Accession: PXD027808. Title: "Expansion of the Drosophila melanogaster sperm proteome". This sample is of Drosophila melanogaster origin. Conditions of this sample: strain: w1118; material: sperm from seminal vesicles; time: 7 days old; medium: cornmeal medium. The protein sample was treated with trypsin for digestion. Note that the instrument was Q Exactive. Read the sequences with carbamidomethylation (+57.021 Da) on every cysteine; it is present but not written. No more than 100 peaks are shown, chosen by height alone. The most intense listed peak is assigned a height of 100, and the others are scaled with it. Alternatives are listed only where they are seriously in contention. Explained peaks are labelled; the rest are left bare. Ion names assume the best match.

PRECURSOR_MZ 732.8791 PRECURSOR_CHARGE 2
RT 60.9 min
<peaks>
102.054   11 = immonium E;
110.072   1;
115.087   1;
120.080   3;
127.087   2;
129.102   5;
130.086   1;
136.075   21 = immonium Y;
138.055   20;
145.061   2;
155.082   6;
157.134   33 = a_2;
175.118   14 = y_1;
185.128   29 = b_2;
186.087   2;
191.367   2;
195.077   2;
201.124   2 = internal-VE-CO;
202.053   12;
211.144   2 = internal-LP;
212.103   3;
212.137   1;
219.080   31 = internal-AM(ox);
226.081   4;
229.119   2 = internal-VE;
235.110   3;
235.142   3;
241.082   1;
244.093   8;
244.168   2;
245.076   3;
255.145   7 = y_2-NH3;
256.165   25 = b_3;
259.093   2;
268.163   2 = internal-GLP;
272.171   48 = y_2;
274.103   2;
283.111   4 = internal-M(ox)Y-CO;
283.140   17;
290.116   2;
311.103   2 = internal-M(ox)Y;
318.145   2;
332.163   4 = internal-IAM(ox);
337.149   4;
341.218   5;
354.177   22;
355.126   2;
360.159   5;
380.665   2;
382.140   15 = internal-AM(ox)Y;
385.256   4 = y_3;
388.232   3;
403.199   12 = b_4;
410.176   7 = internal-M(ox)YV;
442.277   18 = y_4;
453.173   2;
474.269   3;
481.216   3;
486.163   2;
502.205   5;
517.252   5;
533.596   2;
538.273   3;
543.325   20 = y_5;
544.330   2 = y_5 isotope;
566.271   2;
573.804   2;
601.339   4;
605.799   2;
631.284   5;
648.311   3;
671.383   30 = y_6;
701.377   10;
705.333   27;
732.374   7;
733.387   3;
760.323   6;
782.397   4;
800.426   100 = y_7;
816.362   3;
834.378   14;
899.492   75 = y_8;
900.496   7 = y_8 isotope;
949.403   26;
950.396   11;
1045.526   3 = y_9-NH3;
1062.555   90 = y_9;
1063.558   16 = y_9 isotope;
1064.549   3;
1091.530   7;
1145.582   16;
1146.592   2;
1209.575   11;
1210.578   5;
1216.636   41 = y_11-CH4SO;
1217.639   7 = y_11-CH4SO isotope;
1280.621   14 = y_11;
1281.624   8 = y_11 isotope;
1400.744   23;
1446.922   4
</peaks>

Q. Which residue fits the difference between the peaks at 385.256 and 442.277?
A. The match is glycine (G): gap 57.021, residue mass 57.021.

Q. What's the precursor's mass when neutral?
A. The value is 1463.744 Da, the product of (m/z − 1.00728) and 2.

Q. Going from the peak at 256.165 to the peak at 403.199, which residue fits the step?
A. Gap 147.034: methionine (M) with oxidation, residue mass 147.035.

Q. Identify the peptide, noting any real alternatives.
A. AIAM(ox)YVEQTGLPR
Conf.: 99%